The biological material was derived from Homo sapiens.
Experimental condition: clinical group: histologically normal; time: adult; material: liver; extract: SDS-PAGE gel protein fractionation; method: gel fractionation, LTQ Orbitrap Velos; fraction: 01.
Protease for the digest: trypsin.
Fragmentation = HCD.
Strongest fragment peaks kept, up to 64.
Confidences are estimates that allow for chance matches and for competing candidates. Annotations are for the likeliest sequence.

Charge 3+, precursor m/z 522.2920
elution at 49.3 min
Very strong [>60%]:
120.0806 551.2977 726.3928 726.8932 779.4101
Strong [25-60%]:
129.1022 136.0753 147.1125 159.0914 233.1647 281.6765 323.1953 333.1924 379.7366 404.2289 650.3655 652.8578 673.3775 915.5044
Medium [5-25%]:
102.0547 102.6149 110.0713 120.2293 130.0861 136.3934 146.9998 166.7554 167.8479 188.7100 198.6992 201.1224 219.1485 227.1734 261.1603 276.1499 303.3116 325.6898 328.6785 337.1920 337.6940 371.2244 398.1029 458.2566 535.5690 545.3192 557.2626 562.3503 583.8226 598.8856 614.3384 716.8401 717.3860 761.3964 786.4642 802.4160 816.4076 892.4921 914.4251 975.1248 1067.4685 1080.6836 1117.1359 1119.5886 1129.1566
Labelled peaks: {"y1+ +K": 147.1125, "y2+ +W": 333.1924, "y3+ +A": 404.2289, "y4+ +F": 551.2977, "y4++": 276.1499, "y5+ +V": 650.3655, "y5++": 325.6898, "y6+ +E": 779.4101, "y7+ +L": 892.4921, "y10++ +RQQ": 652.8578, "y11++ +F": 726.3928, "b2+ +LF": 261.1603, "b4+ +RQ": 545.3192, "b5+ +Q": 673.3775, "b5++": 337.1920, "b6+ +L": 786.4642, "b7+ +E": 915.5044, "b7++": 458.2566, "y1-H2O+": 129.1022, "y1-NH3+": 130.0861, "y6-H2O+": 761.3964, "y11-H2O++": 717.3860, "b5-NH3++": 328.6785, "a2+": 233.1647, "imm E": 102.0547, "imm F": 120.0806, "imm W": 159.0914, "y11++ 13C": 726.8932}
Interpretation: LFRQQLEVFAWK (almost certain)
Mods: none
Monoisotopic mass: 1563.8562 Da
Precursor error: -1.3 ppm
Explained intensity: 67%
Cleavages seen: 10 of 11
Protein: S-methylmethionine--homocysteine S-methyltransferase BHMT2 (BHMT2, Q9H2M3)
Precursor neutral mass: 1563.854 Da
Order not shown by the fragments: R3-Q4